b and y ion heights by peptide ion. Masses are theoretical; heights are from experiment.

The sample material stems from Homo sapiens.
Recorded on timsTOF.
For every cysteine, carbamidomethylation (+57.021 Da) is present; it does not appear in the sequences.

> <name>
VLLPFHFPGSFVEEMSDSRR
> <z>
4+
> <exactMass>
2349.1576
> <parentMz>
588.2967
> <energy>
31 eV
* 890.907;100 <y15²⁺>
* 748.844;90 <y13²⁺>
* 700.317;69 <y12²⁺>
* 331.220;58 <y2>
* 751.352;48 <y6>
* 376.179;45 <y6²⁺>
* 822.378;42 <y14²⁺>
* 310.659;41 <y5²⁺>
* 671.806;40 <y11²⁺>
* 1012.968;36 <y17²⁺>
* 505.222;35 <y8²⁺>
* 554.756;34 <y9²⁺>
* 1009.437;33 <y8>
* 326.244;29 <b3>
* 418.252;23 <y3>
* 964.441;23 <y16²⁺>
* 800.414;22 <b14²⁺>

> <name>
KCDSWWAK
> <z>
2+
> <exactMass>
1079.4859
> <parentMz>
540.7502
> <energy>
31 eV
* 863.350;100 <b6>
* 677.271;59 <b5>
* 289.133;59 <b2>
* 677.341;53 <y5>
* 218.150;51 <y2>
* 404.229;43 <y3>
* 404.160;36 <b3>
* 792.367;33 <y6>
* 934.388;29 <b7>
* 952.398;22 <y7>
* 590.309;16 <y4>

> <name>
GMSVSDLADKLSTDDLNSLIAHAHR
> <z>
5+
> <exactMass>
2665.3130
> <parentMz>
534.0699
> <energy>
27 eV
* 591.311;100 <y5>
* 260.641;99 <y4²⁺>
* 731.873;94 <y13²⁺>
* 509.781;84 <y9²⁺>
* 681.350;77 <y12²⁺>
* 1018.554;73 <y9>
* 623.836;72 <y11²⁺>
* 452.759;63 <y8²⁺>
* 520.274;62 <y4>
* 352.701;61 <y6²⁺>
* 409.243;57 <y7²⁺>
* 690.313;54 <b7>
* 276.101;51 <b3>
* 953.492;47 <y17²⁺>
* 775.390;47 <y14²⁺>
* 876.377;47 <b9>
* 566.323;44 <y10²⁺>
* 375.170;39 <b4>
* 312.178;36 <y2>
* 817.479;36 <y7>
* 383.215;33 <y3>
* 710.835;32 <b14²⁺>
* 1117.556;28 <b11>
* 704.395;25 <y6>
* 577.229;21 <b6>

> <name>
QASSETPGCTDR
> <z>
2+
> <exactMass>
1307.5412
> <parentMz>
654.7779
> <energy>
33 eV
* 705.298;100 <y6>
* 604.257;17 <b6>
* 391.194;16 <y3>
* 1109.453;15 <y10>
* 1022.421;13 <y9>
* 806.346;12 <y7>
* 551.224;12 <y4>
* 608.246;12 <y5>
* 374.167;11 <b4>
* 503.210;11 <b5>
* 1180.490;7 <y11>
* 935.389;6 <y8>
* 918.362;6 <b9>

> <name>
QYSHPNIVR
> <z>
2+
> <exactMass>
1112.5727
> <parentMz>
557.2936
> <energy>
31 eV
* 822.458;100 <y7>
* 598.367;66 <y5>
* 379.161;44 <b3>
* 292.129;44 <b2>
* 516.220;27 <b4>
* 613.273;24 <b5>
* 985.521;24 <y8>
* 735.426;20 <y6>
* 501.314;17 <y4>
* 939.468;12 <b8>